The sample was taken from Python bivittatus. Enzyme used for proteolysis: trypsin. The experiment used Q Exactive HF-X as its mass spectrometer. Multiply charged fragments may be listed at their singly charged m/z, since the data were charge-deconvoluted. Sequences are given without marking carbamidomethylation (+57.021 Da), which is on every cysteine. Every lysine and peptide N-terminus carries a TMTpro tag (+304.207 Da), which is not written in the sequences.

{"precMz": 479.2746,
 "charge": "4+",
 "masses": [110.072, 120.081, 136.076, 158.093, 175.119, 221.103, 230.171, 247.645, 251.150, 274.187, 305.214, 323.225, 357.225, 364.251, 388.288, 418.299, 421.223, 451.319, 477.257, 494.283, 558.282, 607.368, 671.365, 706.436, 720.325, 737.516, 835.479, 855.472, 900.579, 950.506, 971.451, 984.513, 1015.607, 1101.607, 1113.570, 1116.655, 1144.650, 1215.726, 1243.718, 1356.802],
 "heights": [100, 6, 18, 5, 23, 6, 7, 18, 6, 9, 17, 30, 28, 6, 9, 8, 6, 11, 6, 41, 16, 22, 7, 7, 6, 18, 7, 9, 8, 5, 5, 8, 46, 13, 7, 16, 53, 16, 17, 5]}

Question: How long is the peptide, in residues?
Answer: The peptide is 10 residues long.

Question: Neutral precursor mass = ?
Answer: M = (m/z − 1.00728) × 4 = 1913.069 Da.

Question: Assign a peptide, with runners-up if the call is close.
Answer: KYDEVLHM[Oxidation]VR (near certain)

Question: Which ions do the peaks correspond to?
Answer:
H immonium: 110.07
Y immonium: 136.08
y1-NH3: 158.09
y1: 175.12
internal LH: 251.15
y2: 274.19
intact tag: 305.21
y3-CH4SO: 357.23
y3: 421.22
y4-CH4SO: 494.28
y4: 558.28
y5-CH4SO: 607.37
y5: 671.37
y6-CH4SO: 706.44
b1: 737.52
y7-CH4SO: 835.48
b2: 900.58
y8-CH4SO: 950.51
b3: 1015.61
y9-CH4SO: 1113.57
a4: 1116.66
b4: 1144.65
a5: 1215.73
b5: 1243.72
b6: 1356.80

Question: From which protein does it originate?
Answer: Coatomer subunit alpha (COPA, A0A9F2WKC1), residues 607 to 616.

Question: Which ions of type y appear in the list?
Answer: y1, y2, y3, y4 and y5.